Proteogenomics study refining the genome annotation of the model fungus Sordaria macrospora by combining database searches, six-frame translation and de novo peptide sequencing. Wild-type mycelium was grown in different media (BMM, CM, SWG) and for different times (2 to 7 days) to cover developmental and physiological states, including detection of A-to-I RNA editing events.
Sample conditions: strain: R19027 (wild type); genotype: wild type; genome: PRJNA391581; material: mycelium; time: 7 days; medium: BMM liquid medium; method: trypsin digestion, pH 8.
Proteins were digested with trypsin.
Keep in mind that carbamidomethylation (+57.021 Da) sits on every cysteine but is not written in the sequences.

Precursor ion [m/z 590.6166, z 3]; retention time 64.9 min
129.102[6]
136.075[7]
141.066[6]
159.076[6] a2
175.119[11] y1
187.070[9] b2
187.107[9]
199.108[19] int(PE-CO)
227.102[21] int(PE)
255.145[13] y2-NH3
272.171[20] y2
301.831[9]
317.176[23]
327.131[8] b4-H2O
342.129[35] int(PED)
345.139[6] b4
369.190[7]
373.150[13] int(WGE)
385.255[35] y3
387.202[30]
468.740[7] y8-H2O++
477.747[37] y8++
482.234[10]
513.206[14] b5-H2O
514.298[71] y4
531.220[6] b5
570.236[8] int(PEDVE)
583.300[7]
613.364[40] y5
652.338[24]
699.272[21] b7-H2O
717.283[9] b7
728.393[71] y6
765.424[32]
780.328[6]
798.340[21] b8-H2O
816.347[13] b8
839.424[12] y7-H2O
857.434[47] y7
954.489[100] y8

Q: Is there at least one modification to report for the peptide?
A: No, none to report.

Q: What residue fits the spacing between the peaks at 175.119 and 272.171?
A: The observed gap, 97.052, agrees with the residue mass of proline (P), 97.053.

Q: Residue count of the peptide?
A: Number of residues: 16.

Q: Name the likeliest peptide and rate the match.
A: {"ADGTWGEVPEDVELPR": "99%"}

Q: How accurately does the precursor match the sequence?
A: Referenced to the computed m/z of 590.6162, the error is +0.7 ppm.

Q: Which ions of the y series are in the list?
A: y1, y2, y3, y4, y5, y6, y7 and y8.

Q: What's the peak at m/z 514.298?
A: The ion observed at m/z 514.298 is y4. It represents the last 4 residues (ELPR), charge 1+.

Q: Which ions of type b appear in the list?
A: b2, b4, b5, b7 and b8.